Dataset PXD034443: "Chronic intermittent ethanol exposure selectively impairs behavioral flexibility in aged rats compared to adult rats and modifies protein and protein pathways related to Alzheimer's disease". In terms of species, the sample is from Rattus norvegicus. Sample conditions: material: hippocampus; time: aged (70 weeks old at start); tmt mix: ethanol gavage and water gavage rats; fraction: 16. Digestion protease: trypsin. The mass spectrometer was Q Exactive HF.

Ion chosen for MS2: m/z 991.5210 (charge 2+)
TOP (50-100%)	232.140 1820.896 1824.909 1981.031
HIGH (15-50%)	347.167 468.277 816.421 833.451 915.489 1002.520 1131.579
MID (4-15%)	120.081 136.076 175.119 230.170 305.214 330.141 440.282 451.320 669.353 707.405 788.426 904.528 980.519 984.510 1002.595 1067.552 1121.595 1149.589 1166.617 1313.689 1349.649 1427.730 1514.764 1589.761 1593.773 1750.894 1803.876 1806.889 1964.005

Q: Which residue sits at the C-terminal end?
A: Arginine, R.

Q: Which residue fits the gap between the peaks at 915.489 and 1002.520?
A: The spacing of 87.031 matches serine (S), whose residue mass is 87.032.

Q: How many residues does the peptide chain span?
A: Residues: 14.

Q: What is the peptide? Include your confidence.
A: (+304.21)-YSNFVSFPLYLN(+0.98)GR (high, 99%)

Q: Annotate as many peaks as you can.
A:
mz,ion
175.119,y1
232.140,y2
347.167,y3
833.451,y7
980.519,y8
1067.552,y9
1166.617,y10
1313.689,y11
1427.730,y12
1514.764,y13
468.277,b1
669.353,b3
816.421,b4
915.489,b5
1002.520,b6
1149.589,b7
1750.894,b12
330.141,y3-NH3
984.510,b6-H2O
1131.579,b7-H2O
440.282,a1
788.426,a4
1121.595,a7
120.081,imm. F
136.076,imm. Y
305.214,tag ion